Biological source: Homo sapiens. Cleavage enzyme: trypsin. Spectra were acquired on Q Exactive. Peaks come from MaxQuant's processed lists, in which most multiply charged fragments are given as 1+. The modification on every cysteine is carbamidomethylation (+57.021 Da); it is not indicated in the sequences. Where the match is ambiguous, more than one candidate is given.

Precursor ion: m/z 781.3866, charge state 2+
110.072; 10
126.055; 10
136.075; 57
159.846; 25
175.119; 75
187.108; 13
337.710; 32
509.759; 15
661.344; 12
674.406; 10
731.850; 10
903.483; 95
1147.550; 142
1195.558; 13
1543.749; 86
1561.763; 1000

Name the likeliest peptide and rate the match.
VSLDEDNDRLMVR (confidence 99%)

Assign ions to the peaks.
ion	m/z
y1	175.119
b2	187.108
y8^2	509.759
y5	674.406
y12^2	731.850
y7	903.483
y9	1147.550
precursor	1561.763

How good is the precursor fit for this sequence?
The calculated m/z equals 781.3856; accordingly, the error equals +1.3 ppm.

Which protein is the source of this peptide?
Seizure 6-like protein 2 (SEZ6L2, Q6UXD5), residues 395 to 407.